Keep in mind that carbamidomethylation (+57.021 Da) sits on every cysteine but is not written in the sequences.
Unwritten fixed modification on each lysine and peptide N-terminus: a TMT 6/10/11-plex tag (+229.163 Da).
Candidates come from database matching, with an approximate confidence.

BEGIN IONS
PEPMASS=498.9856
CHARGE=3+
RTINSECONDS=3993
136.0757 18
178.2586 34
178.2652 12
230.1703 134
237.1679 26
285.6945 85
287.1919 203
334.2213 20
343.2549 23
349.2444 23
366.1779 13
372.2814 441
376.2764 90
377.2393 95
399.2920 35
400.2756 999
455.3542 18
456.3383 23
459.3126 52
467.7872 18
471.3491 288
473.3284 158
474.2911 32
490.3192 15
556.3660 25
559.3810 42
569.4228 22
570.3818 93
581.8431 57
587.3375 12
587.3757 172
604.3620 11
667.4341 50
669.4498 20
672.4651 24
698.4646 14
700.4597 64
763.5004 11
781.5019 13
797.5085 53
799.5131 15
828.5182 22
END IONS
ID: FPLLQPPPK
Match confidence: almost certain, 99%
Mods: only the fixed ones | Formula: C68[13C]8H121N13[15N]2O15 | Error: -1.7 ppm | Backbone bonds with an ion: 8 of 8 | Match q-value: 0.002 | Order taken from the database: none
Fragment matches: {"y1 +K": 376.2764, "y2 +P": 473.3284, "y2++": 237.1679, "y3 +P": 570.3818, "y3++": 285.6945, "y4 +P": 667.4341, "y4++": 334.2213, "b1 +F": 377.2393, "b2 +P": 474.2911, "b3 +L": 587.3757, "b4 +L": 700.4597, "b5 +Q": 828.5182, "a1": 349.2444, "a3": 559.3810, "a4": 672.4651, "tag ion": 230.1703}

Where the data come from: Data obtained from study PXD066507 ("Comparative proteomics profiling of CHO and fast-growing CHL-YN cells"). Sample origin: Cricetulus griseus. The sample: tmt channels: CHO-K1-IgG cells, CHL-YN-IgG cells, lung tissue (triplicates); fraction: 23. The protease used was trypsin. Mass spectrometer Orbitrap Fusion Lumos, fragmentation HCD.